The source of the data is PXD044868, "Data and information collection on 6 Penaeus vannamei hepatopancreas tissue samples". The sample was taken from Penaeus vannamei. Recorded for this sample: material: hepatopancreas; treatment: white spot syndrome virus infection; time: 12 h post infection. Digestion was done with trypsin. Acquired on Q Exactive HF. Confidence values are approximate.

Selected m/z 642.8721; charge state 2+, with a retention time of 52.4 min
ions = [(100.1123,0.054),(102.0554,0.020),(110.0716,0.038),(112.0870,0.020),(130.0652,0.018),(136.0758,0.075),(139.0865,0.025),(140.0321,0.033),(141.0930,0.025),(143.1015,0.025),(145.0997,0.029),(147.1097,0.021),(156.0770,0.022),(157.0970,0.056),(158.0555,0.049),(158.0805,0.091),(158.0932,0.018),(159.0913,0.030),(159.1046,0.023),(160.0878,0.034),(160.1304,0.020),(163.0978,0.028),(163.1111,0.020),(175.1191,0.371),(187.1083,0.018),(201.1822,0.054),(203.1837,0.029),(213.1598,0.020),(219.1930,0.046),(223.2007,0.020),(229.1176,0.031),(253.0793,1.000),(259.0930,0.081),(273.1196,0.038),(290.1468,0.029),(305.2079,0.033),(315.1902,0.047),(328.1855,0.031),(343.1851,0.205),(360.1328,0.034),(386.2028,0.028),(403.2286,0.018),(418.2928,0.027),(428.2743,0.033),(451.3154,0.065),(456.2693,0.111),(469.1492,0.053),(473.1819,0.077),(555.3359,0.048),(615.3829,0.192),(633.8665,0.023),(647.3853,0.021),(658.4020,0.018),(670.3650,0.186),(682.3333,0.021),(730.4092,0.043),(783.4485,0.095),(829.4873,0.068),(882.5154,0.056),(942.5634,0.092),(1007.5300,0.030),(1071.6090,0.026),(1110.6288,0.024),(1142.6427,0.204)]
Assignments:
- y1 +R, 175.1191
- y2 +D, 290.1468
- y3 +L, 403.2286
- b4, 783.4485
- b5 +V, 882.5154
- b7 +LD, 1110.6288
- y1-NH3, 158.0932
- y2-NH3, 273.1196
- y3-NH3, 386.2028
- prec-H2O++, 633.8665
- immonium R-NH3, 112.0870
ID: [iTRAQ8plex]-FIAM[Oxidation]VLDR, tentative, 60%